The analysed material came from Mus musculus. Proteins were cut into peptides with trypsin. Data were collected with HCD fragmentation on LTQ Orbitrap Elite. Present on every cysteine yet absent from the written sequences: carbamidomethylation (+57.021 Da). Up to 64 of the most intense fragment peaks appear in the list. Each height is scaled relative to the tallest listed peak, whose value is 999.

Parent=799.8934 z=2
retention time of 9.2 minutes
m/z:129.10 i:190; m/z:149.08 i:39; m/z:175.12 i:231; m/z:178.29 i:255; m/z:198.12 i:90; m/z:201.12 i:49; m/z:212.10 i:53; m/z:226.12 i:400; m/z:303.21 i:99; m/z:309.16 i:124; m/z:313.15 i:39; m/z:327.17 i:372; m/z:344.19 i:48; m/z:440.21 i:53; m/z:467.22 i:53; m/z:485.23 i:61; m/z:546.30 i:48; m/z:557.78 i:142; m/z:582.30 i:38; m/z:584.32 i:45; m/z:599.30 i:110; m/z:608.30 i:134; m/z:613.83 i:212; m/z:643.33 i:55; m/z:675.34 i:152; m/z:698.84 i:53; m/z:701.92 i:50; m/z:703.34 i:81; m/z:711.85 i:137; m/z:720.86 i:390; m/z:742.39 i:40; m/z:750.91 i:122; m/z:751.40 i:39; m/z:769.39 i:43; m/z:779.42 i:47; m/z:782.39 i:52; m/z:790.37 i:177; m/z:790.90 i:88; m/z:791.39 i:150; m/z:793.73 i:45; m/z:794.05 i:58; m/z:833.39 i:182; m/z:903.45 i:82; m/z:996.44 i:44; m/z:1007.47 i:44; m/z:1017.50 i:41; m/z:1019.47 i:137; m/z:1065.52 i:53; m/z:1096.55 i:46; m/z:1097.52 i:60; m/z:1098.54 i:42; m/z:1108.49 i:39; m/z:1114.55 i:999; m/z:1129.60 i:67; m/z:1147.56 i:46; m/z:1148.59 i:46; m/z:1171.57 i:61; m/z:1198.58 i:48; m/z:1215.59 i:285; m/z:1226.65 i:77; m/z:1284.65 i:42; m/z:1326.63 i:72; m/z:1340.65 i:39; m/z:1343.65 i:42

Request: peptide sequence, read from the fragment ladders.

The neutral mass calculated from the precursor m/z 799.8934 and charge 2+ is 1597.772 Da.

From the C-terminus, the y series, with water plus one proton (19.018) as its origin:
y1 175.12: +156.10 = R
y2 303.21: +128.09 = K
y4 546.30: +243.09 = tentatively D + Q, or E + N, or G + W, order unknown
y5 675.34: +129.04 = E
y6 790.37: +115.03 = D
y7 903.45: +113.08 = L/I
y8 1017.50: +114.05 = N
y9 1114.55: +97.05 = P
y10 1215.59: +101.04 = T
y11 1343.65: +128.06 = Q
Remainder from the last y ion to MH+: 255.13 = a gap, left open

Partial sequence: {255.13}QTPNLDE{243.09}KR. I and L are not distinguished.

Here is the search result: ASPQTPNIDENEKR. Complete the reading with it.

255.13 Da is ASP, whose residues add up to 255.122.
243.09 Da is NE, whose residues add up to 243.086.
Peptide mass: 1597.770 Da (calculated).

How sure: 0.99
Ions assigned: {"175.12": "y1", "198.12": "internal PQ-CO", "212.10": "internal PN", "226.12": "internal PQ", "303.21": "y2", "309.16": "internal PQT-H2O", "313.15": "internal SPQ", "327.17": "internal PQT", "440.21": "internal PNID", "467.22": "b5-H2O", "485.23": "b5", "546.30": "y4", "557.78": "y9++", "599.30": "y10-H2O++", "608.30": "y10++", "675.34": "y5", "711.85": "y12-H2O++", "720.86": "y12++", "790.37": "y6", "903.45": "y7", "1017.50": "y8", "1096.55": "y9-H2O", "1097.52": "y9-NH3", "1114.55": "y9", "1198.58": "y10-NH3", "1215.59": "y10", "1326.63": "y11-NH3", "1343.65": "y11"}